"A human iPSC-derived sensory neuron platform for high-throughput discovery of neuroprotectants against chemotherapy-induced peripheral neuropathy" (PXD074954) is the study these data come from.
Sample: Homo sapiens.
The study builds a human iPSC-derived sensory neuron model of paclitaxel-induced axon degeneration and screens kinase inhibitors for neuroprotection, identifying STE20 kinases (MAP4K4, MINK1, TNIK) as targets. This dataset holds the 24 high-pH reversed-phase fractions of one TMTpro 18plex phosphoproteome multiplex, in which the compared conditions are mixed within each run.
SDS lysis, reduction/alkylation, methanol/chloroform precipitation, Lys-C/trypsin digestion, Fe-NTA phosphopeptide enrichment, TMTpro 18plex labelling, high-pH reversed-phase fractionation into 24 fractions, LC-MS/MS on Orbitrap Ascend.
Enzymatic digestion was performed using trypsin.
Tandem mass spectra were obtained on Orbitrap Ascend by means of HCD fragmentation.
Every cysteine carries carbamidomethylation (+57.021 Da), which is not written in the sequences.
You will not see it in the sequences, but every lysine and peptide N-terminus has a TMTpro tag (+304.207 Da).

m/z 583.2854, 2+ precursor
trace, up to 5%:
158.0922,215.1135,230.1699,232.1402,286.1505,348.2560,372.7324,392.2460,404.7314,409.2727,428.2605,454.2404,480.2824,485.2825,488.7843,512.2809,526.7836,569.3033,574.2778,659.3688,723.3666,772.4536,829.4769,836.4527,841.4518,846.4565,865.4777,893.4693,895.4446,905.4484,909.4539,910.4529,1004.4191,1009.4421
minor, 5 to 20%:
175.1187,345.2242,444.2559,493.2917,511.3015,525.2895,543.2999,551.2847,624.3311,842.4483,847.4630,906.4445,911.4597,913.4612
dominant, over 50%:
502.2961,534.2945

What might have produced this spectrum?
STM[Oxidation]T[Phospho]LGR
Est. probability: 0.98
Also possible: -

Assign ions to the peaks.
158.0922 is y1-NH3, 175.1187 is y1, 215.1135 is y2-NH3, 232.1402 is y2, 345.2242 is y3, 392.2460 is b1, 428.2605 is y4-H3PO4, 493.2917 is b2, 534.2945 is precursor-H3PO4++, 551.2847 is precursor-CH4SO++, 574.2778 is precursor-H2O++, 723.3666 is b4-H3PO4, 836.4527 is b5-H3PO4, 893.4693 is b6-H3PO4